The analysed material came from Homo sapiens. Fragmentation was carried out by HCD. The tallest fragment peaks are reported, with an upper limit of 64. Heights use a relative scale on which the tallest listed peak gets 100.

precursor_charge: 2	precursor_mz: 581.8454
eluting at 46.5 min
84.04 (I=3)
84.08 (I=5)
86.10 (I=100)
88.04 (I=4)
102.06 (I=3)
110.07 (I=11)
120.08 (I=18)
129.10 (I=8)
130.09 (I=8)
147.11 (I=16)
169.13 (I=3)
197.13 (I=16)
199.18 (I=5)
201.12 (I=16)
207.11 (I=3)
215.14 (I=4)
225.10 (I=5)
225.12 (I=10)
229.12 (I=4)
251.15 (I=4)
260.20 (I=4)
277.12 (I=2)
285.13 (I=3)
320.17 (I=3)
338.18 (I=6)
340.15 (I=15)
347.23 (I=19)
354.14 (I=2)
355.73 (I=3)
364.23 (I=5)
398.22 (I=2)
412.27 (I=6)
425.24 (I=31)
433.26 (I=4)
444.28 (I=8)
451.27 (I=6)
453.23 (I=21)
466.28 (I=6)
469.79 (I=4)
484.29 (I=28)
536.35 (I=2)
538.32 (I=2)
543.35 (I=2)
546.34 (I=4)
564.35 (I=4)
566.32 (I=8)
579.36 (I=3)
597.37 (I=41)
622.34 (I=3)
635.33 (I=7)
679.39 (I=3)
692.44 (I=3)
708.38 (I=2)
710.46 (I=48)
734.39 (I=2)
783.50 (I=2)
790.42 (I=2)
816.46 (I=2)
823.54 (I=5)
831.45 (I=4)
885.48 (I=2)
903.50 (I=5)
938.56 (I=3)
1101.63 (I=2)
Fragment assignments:
imm(L/I): 86.10
y6: 710.46
y5: 597.37
a4: 425.24
y4: 484.29
b4: 453.23
y3: 347.23
SL internal: 201.12
a2: 197.13
y1: 147.11
b3: 340.15
imm(H): 110.07
b2: 225.12
y1-18: 129.10
y1-17: 130.09
b5: 566.32
IIHS internal: 451.27
y4-18: 466.28
IHS internal: 338.18
y7^2: 412.27
HS internal: 225.10
imm(K-17): 84.08
y7: 823.54
IIH internal: 364.23
b8: 903.50
y2: 260.20
imm(D): 88.04
IH internal: 251.15
LD internal: 229.12
y8^2: 469.79
y8: 938.56
y6^2: 355.73
y5-18: 579.36
IHS-18 internal: 320.17
b2-18: 207.11
y6-18: 692.44
a1: 84.04
b7: 816.46
a5: 538.32
b8-18: 885.48
Top hit: (pyro)-QLDIIIHSLK (99%)
Mods: cyclisation to pyroglutamate on the N-terminus | Chemical formula: C54H91N13O15 | Theoretical neutral mass: 1161.6758 Da | Error: +0.4 ppm | Intensity explained: 84% | Cleavages seen: 8 of 9 | Organism: Homo sapiens | Precursor neutral mass: 1161.676 Da | Residues the ladder does not order: Q1-L2